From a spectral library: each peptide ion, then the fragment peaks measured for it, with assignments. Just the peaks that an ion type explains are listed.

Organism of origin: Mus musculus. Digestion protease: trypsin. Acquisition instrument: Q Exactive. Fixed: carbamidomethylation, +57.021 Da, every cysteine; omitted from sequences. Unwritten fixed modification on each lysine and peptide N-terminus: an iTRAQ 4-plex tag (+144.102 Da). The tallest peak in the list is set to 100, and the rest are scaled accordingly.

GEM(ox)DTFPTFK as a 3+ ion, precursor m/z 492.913
102.055 8 imm E
120.081 97 imm F
145.108 26 tag ion
171.113 17 PT-CO internal
199.108 10 PT internal
291.215 100 y1
318.696 11 y4²⁺
331.172 17 b2
438.283 51 y2
478.209 15 b3
529.238 28 b4-CH4SO
539.331 44 y3
593.236 42 b4
636.385 34 y4
676.274 29 b5-H2O
694.284 21 b5
Conf.: 0.99

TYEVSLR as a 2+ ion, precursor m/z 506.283
136.076 11 imm Y
145.108 29 tag ion
158.092 21 y1-NH3
173.128 10 SL-CO internal
175.119 86 y1
201.124 13 SL internal
218.161 40 a1
246.157 27 b1
265.118 15 YE-CO internal
271.176 16 y2-NH3
293.113 12 YE internal
358.208 20 y3-NH3
375.235 13 y3
409.220 8 b2
474.303 49 y4
497.278 10 prec-H2O²⁺
510.268 10 a3
538.263 53 b3
603.346 30 y5
637.332 21 b4
706.354 24 b5-H2O
724.364 16 b5
766.410 100 y6
Conf.: 0.99

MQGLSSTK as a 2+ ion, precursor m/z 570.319
145.108 90 tag ion
248.155 29 a1
276.149 44 b1
291.215 88 y1
374.251 7 y2-H2O
392.262 60 y2
404.208 20 b2
461.230 47 b3
479.294 54 y3
546.319 27 a4
548.312 11 y4-H2O
561.315 9 prec-H2O²⁺
561.811 12 prec-NH3²⁺
566.327 100 y4
574.314 28 b4
643.337 10 b5-H2O
661.346 13 b5
679.411 22 y5
736.433 80 y6
846.479 18 y7-H2O
847.465 54 y7-NH3
864.492 40 y7
Conf.: 0.99

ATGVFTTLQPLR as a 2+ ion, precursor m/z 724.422
120.081 63 imm F
145.108 89 tag ion
158.093 17 y1-NH3
175.119 100 y1
188.150 31 a1
216.145 33 b1
368.229 41 y3-NH3
374.216 67 b3
385.255 29 y3
445.289 37 a4
473.284 46 b4
828.496 20 y7
975.560 24 y8
Conf.: 0.98

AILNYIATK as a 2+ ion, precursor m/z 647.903
136.076 26 imm Y
145.108 42 tag ion
188.150 22 a1
216.145 76 b1
228.134 14 LN internal
250.118 11 NY-CO internal
274.187 10 y1-NH3
278.113 12 NY internal
291.215 93 y1
301.236 25 a2
329.231 91 b2
391.198 21 LNY internal
392.263 85 y2
414.320 16 a3
442.315 43 b3
445.289 10 y3-H2O
463.300 100 y3
556.358 68 b4
576.384 49 y4
691.426 14 a5
719.422 37 b5
739.448 33 y5
853.492 47 y6
966.575 34 y7
1079.660 13 y8
Conf.: 0.99